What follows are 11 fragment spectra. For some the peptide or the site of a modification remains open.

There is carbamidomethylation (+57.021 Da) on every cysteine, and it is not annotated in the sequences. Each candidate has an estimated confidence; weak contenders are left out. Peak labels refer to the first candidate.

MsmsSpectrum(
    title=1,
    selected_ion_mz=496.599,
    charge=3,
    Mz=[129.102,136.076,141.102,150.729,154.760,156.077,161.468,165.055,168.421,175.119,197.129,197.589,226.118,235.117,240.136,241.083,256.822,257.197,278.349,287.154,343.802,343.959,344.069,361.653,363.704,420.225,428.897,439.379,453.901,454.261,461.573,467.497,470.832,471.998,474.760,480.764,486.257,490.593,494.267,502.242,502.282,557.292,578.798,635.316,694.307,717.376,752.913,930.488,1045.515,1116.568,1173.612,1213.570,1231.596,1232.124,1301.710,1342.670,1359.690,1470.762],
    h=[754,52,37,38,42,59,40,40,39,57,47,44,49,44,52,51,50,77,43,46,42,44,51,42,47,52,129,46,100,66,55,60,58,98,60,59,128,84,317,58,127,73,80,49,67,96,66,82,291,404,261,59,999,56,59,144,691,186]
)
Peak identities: 717.376 (y7); 494.267 (y10^2+ +GGR); 1116.568 (y11 +E); 1231.596 (y12 +D); 1359.690 (y13 +K); 453.901 (y13^3+); 257.197 (b2 +KK); 129.102 (b2^2+); 1342.670 (y13-NH3); 490.593 (precursor-H2O^3+)
Best candidate: KKDEGGRGGGKGRW - strong, 90%

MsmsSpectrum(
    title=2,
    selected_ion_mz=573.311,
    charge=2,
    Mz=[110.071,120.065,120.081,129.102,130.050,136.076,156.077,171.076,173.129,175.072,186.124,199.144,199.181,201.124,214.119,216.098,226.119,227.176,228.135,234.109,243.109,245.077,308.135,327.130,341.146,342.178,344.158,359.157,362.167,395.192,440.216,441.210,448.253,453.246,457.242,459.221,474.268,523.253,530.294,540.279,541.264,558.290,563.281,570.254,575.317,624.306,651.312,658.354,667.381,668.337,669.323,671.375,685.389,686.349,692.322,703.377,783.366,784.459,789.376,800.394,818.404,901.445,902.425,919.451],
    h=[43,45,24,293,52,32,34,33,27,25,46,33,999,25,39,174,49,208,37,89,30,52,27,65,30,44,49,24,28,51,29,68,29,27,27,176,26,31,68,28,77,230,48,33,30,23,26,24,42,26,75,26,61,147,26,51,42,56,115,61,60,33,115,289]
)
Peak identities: 120.065 (y1 +T); 234.109 (y2 +N); 362.167 (y3 +Q); 703.377 (y6 +KNV); 818.404 (y7 +D); 919.451 (y8 +T); 227.176 (b2 +LI); 685.389 (b6); 784.459 (b7 +V); 216.098 (y2-H2O); 344.158 (y3-H2O); 686.349 (y6-NH3); 800.394 (y7-H2O); 901.445 (y8-H2O); 902.425 (y8-NH3); 667.381 (b6-H2O); 448.253 (b8-NH3^2+); 199.181 (a2); 186.124 (internal-NV-CO); 214.119 (internal-NV); 228.135 (internal-VQ); 243.109 (internal-QN); 342.178 (internal-NVQ); 457.242 (internal-DKNV); 459.221 (internal-TDKN)
Best candidate: LITDKNVQNT - very strong, 99%

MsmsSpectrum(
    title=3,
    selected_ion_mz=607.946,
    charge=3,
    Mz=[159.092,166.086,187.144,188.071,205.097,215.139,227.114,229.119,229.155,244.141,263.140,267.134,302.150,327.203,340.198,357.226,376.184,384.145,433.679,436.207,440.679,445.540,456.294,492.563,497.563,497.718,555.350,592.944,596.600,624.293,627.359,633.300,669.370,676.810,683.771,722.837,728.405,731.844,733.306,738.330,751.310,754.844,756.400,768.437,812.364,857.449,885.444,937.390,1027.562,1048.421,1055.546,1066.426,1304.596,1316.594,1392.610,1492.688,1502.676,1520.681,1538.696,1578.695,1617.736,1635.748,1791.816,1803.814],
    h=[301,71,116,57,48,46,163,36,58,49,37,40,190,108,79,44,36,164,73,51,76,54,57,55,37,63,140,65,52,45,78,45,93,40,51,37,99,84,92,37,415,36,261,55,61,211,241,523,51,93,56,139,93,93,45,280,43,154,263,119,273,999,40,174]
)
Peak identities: none
Best candidate: unknown

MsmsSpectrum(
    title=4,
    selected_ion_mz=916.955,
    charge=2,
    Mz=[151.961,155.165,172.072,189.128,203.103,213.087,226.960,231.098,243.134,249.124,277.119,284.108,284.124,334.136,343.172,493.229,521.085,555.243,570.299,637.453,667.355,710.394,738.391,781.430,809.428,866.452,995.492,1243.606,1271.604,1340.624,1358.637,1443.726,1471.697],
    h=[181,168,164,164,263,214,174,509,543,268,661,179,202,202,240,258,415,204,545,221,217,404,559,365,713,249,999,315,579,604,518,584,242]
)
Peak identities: 343.172 (b3 +GRE); 570.299 (b5 +IN); 667.355 (b6 +P); 738.391 (b7 +A); 809.428 (b8 +A); 866.452 (b9 +G); 995.492 (b10 +E); 1271.604 (b12 +FE); 1358.637 (b13 +S); 243.134 (y2-H2O); 1340.624 (b13-H2O); 710.394 (a7); 781.430 (a8); 1243.606 (a12); 203.103 (internal-TE-CO); 213.087 (internal-TE-H2O); 231.098 (internal-TE); 249.124 (internal-EF-CO); 277.119 (internal-EF)
Best candidate: GREINPAAGEFESLTEL - very strong, 99%

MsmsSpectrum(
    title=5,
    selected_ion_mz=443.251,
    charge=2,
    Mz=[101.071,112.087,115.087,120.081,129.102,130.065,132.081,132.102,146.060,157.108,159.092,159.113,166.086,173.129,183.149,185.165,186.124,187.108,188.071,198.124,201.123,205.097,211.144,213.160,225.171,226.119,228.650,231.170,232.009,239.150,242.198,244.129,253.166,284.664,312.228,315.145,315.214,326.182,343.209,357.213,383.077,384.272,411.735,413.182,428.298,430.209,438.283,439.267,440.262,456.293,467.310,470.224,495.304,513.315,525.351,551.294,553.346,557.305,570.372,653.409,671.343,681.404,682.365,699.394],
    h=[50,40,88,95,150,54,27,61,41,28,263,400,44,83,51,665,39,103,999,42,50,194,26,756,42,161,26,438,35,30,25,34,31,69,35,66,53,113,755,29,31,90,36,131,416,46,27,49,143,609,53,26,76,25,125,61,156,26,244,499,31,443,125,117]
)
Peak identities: 205.097 (y1 +W); 430.209 (y3 +PQ); 699.394 (y5 +RI); 187.108 (b2 +SV); 343.209 (b3 +R); 456.293 (b4 +I); 228.650 (b4^2+); 553.346 (b5 +P); 681.404 (b6 +Q); 315.145 (y2-H2O); 413.182 (y3-NH3); 682.365 (y5-NH3); 326.182 (b3-NH3); 438.283 (b4-H2O); 439.267 (b4-NH3); 159.113 (a2); 315.214 (a3); 428.298 (a4); 525.351 (a5); 653.409 (a6); 495.304 (internal-RIPQ); 101.071 (imm. Q); 112.087 (imm. R-NH3); 159.092 (imm. W)
Best candidate: SVRIPQW - very strong, 99%

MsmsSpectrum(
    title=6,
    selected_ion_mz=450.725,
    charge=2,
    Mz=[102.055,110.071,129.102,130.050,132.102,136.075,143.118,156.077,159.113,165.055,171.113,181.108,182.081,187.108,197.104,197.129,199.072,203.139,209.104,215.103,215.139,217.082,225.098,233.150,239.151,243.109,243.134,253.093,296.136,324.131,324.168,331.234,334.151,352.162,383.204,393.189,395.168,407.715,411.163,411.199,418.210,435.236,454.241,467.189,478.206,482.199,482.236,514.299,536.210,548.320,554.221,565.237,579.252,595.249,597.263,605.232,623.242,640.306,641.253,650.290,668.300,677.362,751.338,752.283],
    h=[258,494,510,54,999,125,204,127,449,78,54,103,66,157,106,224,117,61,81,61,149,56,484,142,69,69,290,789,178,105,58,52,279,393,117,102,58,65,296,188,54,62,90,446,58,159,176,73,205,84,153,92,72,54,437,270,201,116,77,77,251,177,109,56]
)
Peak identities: 132.102 (y1 +L); 233.150 (y2 +T); 187.108 (b2 +SV); 411.199 (b4 +SH); 482.236 (b5 +A); 597.263 (b6 +D); 668.300 (b7 +A); 215.139 (y2-H2O); 393.189 (b4-H2O); 579.252 (b6-H2O); 650.290 (b7-H2O); 751.338 (b8-H2O); 159.113 (a2); 383.204 (a4); 454.241 (a5); 640.306 (a7); 296.136 (internal-SHA); 324.131 (internal-HAD); 324.168 (internal-VSH); 395.168 (internal-HADA); 411.163 (internal-SHAD); 110.071 (imm. H)
Best candidate: SVSHADATL - very strong, 99%

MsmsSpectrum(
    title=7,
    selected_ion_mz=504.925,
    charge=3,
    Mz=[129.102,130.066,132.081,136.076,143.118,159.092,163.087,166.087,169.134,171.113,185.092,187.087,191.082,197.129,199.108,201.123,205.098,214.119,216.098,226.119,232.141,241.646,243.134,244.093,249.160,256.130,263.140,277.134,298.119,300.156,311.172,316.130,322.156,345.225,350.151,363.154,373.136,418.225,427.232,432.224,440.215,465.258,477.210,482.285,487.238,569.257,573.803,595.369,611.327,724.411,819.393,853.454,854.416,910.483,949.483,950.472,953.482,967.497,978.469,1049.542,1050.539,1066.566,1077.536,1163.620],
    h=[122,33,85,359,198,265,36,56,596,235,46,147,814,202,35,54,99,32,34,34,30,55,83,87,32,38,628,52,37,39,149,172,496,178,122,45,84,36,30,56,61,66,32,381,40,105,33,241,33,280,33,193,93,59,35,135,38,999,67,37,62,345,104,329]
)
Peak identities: 345.225 (y3 +GRL); 482.285 (y4 +H); 241.646 (y4^2+); 595.369 (y5 +I); 724.411 (y6 +E); 853.454 (y7 +E); 427.232 (y7^2+); 967.497 (y8 +N); 1066.566 (y9 +V); 1163.620 (y10 +P); 350.151 (b2 +YW); 465.258 (y4-NH3); 418.225 (y7-H2O^2+); 949.483 (y8-H2O); 950.472 (y8-NH3); 1049.542 (y9-NH3); 573.803 (y10-NH3^2+); 322.156 (a2); 169.134 (internal-PV-CO); 197.129 (internal-PV); 214.119 (internal-VN); 216.098 (internal-NE-CO); 243.134 (internal-EI); 244.093 (internal-NE); 311.172 (internal-PVN); 373.136 (internal-NEE); 440.215 (internal-PVNE); 569.257 (internal-PVNEE); 136.076 (imm. Y); 159.092 (imm. W)
Best candidate: YWPVNEEIHGRL - very strong, 99%

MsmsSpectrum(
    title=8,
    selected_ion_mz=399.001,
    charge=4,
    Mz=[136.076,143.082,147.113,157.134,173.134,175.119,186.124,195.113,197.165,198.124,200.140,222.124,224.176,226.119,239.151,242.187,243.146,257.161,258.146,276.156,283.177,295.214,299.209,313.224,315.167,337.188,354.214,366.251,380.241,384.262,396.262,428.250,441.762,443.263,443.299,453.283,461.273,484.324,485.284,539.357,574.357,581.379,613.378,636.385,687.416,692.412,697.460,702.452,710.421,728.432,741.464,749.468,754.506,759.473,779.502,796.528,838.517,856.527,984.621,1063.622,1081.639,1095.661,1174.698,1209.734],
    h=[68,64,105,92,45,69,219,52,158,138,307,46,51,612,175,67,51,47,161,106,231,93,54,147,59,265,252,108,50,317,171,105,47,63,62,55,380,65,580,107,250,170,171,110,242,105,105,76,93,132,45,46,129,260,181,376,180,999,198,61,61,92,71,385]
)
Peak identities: 147.113 (y1 +K); 276.156 (y2 +E); 461.273 (y4 +GK); 574.357 (y5 +I); 702.452 (y6 +K); 759.473 (y7 +G); 380.241 (y7^2+); 856.527 (y8 +P); 984.621 (y9 +K); 1209.734 (y11 +PQ); 143.082 (b2 +AA); 384.262 (b4 +KI); 258.146 (y2-H2O); 443.263 (y4-H2O); 741.464 (y7-H2O); 838.517 (y8-H2O); 1095.661 (y10-NH3); 366.251 (b4-H2O); 283.177 (internal-KPG); 299.209 (internal-GKI); 313.224 (internal-AKI); 315.167 (internal-GKE); 354.214 (internal-PQK); 396.262 (internal-PGKI); 428.250 (internal-IGKE); 453.283 (internal-PGKIG); 581.379 (internal-PGKIGK); 636.385 (internal-PQKPGK)
Best candidate: AAKIPQKPGKIGKEK - very strong, 99%

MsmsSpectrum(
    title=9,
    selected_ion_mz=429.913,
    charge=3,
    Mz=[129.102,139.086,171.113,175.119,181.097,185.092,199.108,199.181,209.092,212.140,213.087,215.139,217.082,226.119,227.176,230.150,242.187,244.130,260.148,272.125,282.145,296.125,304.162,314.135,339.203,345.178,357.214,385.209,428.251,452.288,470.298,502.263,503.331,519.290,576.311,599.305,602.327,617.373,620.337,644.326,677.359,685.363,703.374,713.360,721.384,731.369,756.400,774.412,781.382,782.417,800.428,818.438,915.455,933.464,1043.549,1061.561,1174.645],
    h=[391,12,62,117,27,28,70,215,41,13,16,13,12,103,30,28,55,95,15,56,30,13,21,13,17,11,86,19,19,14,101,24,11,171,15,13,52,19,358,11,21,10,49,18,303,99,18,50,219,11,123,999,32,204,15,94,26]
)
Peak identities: 175.119 (y1 +R); 304.162 (y2 +E); 519.290 (y4 +KS); 260.148 (y4^2+); 620.337 (y5 +T); 721.384 (y6 +T); 818.438 (y7 +P); 933.464 (y8 +D); 1061.561 (y9 +K); 1174.645 (y10 +L); 227.176 (b2 +LL); 470.298 (b4 +KD); 502.263 (y4-NH3); 602.327 (y5-H2O); 703.374 (y6-H2O); 800.428 (y7-H2O); 915.455 (y8-H2O); 1043.549 (y9-H2O); 452.288 (b4-H2O); 199.181 (a2); 171.113 (internal-PT-CO); 181.097 (internal-PT-H2O); 185.092 (internal-DP-CO); 199.108 (internal-PT); 212.140 (internal-TK-H2O); 213.087 (internal-DP); 217.082 (internal-SE); 230.150 (internal-TK); 242.187 (internal-LK); 244.130 (internal-KD); 296.125 (internal-DPT-H2O); 314.135 (internal-DPT); 345.178 (internal-KSE); 357.214 (internal-LKD); 428.251 (internal-PTTK); 644.326 (internal-PTTKSE)
Best candidate: LLKDPTTKSER - very strong, 99%

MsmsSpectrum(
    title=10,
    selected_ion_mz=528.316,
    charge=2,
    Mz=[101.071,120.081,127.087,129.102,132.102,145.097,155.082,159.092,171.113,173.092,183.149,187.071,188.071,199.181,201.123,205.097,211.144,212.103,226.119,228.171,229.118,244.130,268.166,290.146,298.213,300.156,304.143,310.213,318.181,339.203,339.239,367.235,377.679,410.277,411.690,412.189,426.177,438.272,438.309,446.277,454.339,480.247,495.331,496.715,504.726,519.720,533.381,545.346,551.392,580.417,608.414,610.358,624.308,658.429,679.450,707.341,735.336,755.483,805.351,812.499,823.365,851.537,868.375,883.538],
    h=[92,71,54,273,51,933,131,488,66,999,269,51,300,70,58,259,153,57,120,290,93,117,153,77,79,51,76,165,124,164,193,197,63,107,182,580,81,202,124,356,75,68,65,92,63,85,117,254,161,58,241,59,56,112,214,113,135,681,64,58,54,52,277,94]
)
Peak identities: 205.097 (y1 +W); 318.181 (y2 +I); 446.277 (y3 +K); 545.346 (y4 +V); 658.429 (y5 +I); 755.483 (y6 +P); 812.499 (y7 +G); 883.538 (y8 +A); 173.092 (b2 +TA); 244.130 (b3 +A); 610.358 (b7); 851.537 (b9 +KI); 155.082 (b2-H2O); 226.119 (b3-H2O); 145.097 (a2); 183.149 (internal-PI-CO); 211.144 (internal-PI); 228.171 (internal-VK); 268.166 (internal-GPI); 310.213 (internal-PIV); 339.203 (internal-AGPI); 367.235 (internal-GPIV); 438.309 (internal-PIVK); 454.339 (internal-IVKI); 551.392 (internal-PIVKI); 159.092 (imm. W)
Best candidate: TAAGPIVKIW - very strong, 99%

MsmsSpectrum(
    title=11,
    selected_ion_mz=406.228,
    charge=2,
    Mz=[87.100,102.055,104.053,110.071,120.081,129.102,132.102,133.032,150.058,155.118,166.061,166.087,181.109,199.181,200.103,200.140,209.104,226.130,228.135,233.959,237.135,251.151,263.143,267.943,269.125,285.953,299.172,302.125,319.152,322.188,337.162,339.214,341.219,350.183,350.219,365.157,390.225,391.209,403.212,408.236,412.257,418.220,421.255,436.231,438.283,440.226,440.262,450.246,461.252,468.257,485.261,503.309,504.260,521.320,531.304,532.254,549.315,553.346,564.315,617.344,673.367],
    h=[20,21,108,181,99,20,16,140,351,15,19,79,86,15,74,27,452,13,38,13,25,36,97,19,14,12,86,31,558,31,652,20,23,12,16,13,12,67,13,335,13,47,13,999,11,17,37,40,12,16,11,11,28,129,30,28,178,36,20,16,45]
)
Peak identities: 150.058 (y1 +M); 263.143 (y2 +I); 209.104 (b2 +HA); 337.162 (b3 +Q); 436.231 (b4 +V); 549.315 (b5 +I); 319.152 (b3-H2O); 418.220 (b4-H2O); 531.304 (b5-H2O); 181.109 (a2); 408.236 (a4); 521.320 (a5); 200.103 (internal-AQ); 200.140 (internal-QV-CO); 228.135 (internal-QV); 299.172 (internal-AQV); 341.219 (internal-QVI); 412.257 (internal-AQVI); 104.053 (imm. M); 110.071 (imm. H)
Best candidate: HAQVIIM - very strong, 99%

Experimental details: Sample origin: Caenorhabditis elegans. Protease used: chymotrypsin.